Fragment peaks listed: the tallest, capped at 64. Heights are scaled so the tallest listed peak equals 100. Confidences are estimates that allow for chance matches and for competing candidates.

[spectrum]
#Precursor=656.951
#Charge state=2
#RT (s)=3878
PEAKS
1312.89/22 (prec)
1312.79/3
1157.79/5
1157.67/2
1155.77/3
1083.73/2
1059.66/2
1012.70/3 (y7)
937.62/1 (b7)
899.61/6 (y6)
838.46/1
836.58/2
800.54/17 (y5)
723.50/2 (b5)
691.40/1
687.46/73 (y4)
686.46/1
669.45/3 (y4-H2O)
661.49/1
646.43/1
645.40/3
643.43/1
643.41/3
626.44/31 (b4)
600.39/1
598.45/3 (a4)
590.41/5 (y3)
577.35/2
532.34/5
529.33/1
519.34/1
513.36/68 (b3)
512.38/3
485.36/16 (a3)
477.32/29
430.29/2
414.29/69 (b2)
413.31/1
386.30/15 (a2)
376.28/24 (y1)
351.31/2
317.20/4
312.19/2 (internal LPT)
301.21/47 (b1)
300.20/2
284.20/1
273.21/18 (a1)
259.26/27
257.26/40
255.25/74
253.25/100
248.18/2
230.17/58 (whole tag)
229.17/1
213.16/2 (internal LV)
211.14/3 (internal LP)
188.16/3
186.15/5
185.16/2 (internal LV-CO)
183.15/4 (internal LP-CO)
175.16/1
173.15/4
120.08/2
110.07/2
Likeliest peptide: (tmt)-ALVLPTLK(tmt), 55%; (tmt)-ALVLPLTK(tmt), 40%
Observed mass: 1311.887 Da

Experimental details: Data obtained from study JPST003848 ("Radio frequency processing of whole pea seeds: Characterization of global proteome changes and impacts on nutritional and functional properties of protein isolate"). This one is from Lathyrus oleraceus subsp. oleraceus. Recorded for this sample: material: seed protein isolate. enzyme=trypsin. The instrument used was Q Exactive.